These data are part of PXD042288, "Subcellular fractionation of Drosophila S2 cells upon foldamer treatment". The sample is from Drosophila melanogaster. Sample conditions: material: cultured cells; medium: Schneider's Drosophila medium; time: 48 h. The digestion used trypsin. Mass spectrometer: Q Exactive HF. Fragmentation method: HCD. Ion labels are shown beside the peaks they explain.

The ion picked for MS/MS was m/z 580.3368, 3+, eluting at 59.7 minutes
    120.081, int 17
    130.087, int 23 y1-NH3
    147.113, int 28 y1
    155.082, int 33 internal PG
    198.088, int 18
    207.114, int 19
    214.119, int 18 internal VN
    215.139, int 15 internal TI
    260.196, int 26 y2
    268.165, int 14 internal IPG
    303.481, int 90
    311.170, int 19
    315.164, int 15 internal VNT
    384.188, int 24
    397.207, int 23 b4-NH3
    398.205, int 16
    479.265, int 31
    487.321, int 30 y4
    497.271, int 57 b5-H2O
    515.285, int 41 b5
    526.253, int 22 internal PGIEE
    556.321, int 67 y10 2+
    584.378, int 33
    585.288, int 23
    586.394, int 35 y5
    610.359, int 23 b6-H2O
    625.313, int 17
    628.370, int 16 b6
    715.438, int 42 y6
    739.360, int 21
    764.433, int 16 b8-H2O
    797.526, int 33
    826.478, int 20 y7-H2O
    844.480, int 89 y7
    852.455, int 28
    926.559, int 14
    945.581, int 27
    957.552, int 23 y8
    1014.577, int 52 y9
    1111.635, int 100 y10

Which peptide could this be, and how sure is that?
LSVNTIPGIEEVNIIK
Chance of being right: 99%

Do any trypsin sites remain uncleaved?
Missed sites: 0.